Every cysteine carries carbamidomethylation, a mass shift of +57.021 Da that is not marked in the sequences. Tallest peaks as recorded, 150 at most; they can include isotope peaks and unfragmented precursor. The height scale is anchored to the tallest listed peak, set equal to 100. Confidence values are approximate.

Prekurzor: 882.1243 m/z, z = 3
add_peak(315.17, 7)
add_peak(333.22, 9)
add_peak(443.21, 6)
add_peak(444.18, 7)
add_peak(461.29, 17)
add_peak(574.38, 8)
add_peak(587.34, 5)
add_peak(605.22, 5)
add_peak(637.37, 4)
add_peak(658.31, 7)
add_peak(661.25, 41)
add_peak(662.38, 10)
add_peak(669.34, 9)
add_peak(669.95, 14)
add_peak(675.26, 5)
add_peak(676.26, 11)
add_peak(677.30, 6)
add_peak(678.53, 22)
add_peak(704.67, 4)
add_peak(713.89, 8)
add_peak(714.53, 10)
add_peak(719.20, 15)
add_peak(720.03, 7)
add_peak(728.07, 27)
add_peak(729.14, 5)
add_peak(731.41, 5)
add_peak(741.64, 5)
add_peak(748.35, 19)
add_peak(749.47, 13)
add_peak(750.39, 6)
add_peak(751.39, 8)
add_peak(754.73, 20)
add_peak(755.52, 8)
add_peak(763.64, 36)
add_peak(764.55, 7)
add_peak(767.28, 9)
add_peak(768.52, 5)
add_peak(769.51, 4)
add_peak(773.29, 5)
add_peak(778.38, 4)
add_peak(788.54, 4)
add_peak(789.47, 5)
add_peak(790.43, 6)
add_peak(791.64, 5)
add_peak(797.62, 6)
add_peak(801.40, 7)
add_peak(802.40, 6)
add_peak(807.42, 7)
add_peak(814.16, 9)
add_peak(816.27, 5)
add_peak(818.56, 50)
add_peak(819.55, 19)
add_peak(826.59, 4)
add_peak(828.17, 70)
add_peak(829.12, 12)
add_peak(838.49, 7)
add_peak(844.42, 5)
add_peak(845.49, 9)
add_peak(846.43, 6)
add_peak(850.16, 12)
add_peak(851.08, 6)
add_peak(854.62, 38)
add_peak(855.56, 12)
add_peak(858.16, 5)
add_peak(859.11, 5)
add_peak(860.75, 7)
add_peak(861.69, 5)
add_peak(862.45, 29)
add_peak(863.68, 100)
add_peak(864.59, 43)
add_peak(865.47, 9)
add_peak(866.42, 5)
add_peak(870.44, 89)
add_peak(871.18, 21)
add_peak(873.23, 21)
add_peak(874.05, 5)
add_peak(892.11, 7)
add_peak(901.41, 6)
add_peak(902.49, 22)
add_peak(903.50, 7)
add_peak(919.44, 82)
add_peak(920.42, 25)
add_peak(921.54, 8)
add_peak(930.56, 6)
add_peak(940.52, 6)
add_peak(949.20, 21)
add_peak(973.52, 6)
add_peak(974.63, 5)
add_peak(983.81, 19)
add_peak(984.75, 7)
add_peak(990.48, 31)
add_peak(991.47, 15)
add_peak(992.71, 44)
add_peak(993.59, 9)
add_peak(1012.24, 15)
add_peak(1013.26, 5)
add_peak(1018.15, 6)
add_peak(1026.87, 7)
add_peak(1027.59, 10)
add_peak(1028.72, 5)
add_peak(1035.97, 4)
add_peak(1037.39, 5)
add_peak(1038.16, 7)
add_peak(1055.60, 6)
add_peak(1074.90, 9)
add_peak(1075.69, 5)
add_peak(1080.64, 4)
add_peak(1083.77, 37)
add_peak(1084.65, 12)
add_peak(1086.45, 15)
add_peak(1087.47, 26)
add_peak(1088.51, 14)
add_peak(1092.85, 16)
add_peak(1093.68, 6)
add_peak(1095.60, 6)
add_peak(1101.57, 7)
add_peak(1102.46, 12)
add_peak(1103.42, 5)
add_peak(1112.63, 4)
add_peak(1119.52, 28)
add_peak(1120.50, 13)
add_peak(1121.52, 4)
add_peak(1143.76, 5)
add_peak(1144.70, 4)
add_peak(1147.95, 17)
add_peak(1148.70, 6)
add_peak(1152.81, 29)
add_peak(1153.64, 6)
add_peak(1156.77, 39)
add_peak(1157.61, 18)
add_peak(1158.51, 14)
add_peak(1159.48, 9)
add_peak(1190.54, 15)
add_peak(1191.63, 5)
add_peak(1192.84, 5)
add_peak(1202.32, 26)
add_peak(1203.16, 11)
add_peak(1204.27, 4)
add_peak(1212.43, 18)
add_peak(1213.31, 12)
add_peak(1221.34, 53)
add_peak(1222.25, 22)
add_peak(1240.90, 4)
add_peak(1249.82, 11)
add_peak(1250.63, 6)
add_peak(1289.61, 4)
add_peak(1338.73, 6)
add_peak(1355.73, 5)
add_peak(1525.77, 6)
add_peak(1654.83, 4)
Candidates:
1) QLVTETLQQASRVAEAGNSSIQEGK (firm)
Elemental formula: C109H186N34O42
Precursor error: +1.8 ppm
Cleavages seen: 16 of 24
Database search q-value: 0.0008
Peak identities: 863.68 (b16^2); 919.44 (y9); 828.17 (b15^2); 1221.34 (b23^2); 992.71 (b19^2); 661.25 (y6); 1156.77 (b22^2); 854.62 (b16-H2O^2); 1083.77 (b21-H2O^2); 763.64 (b14^2); 990.48 (y10); 862.45 (y8); 1152.81 (y22^2); 1119.52 (y11); 728.07 (b13^2); 1202.32 (y23^2); 920.42 (y9 M+1); 678.53 (b12^2); 949.20 (b18^2); 748.35 (y7); 461.29 (y4); 1092.85 (b21^2); 991.47 (y10 M+1); 1190.54 (y12); 1120.50 (y11 M+1); 1102.46 (y11-NH3 or y21^2); 1249.82 (b24^2 or y24-H2O^2); 714.53 (y14-H2O^2); 662.38 (y6 M+1); 333.22 (y3); 669.34 (b12-H2O^2); 574.38 (y5); 315.17 (y3-H2O); 892.11 (b17^2); 444.18 (y4-NH3); 901.41 (y9-H2O); 930.56 (y18^2); 443.21 (y4-H2O); 1095.60 (b10-NH3); 1525.77 (b14); 844.42 (y8-H2O); 1191.63 (y12 M+1); 1355.73 (b12); 1654.83 (b15); 1035.97 (b20^2); 1289.61 (y13); 1112.63 (b10)

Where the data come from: Recorded for this sample: run type: standard; material: synthetic tryptic peptide pool. Acquired on Orbitrap Fusion ETD with CID. Expect fragment mass errors of up to 0.5 m/z. These are synthetic peptides, not a digest.